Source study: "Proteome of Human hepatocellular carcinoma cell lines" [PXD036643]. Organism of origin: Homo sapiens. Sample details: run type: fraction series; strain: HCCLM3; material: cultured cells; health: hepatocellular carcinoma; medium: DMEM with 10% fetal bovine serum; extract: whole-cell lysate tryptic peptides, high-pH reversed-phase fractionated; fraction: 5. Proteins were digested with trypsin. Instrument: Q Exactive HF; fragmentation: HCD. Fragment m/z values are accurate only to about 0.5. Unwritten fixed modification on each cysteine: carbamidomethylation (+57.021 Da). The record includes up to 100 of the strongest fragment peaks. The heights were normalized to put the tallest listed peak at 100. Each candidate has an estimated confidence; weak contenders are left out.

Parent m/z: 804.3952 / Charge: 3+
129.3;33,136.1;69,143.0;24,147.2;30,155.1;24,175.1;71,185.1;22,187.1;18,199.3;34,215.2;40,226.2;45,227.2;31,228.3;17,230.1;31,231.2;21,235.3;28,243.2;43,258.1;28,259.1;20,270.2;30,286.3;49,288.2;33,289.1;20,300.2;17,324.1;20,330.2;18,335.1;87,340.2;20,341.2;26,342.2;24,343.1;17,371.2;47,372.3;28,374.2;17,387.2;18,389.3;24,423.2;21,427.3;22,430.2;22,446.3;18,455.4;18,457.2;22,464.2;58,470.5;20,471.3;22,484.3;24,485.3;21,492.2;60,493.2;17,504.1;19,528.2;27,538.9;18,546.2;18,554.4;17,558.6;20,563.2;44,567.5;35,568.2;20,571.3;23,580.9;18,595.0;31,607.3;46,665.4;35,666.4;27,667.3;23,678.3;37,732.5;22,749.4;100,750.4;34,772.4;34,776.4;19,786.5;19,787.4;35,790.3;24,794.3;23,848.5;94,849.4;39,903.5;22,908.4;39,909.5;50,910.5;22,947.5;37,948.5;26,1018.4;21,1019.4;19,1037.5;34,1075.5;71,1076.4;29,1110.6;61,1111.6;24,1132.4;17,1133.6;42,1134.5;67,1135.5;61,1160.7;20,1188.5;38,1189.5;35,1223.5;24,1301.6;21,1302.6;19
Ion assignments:
m/z 175.1: y1
m/z 492.2: y4
m/z 607.3: y5
m/z 678.3: y6
m/z 749.4: y7
m/z 848.5: y8
m/z 947.5: y9
m/z 1110.6: y10
m/z 430.2: b3
m/z 790.3: b7
m/z 903.5: b8
m/z 1018.4: b9
m/z 1075.5: b10
m/z 1188.5: b11
m/z 595.0: b11^2
m/z 1301.6: b12
m/z 387.2: y3-H2O
m/z 136.1: imm(Y)
m/z 493.2: y4 M+1
m/z 750.4: y7 M+1
m/z 849.4: y8 M+1
m/z 948.5: y9 M+1
m/z 1076.4: b10 M+1
m/z 1111.6: y10 M+1
m/z 1189.5: b11 M+1
m/z 1302.6: b12 M+1
Assignment: EYHSSSVLDGLLYVVAADSTER (99%)
Chemical formula: C105H163N27O38 | Theoretical neutral mass: 2410.1652 Da | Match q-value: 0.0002 | Protein: Kelch-like protein 21 (KLHL21, Q9UJP4) | Species: Homo sapiens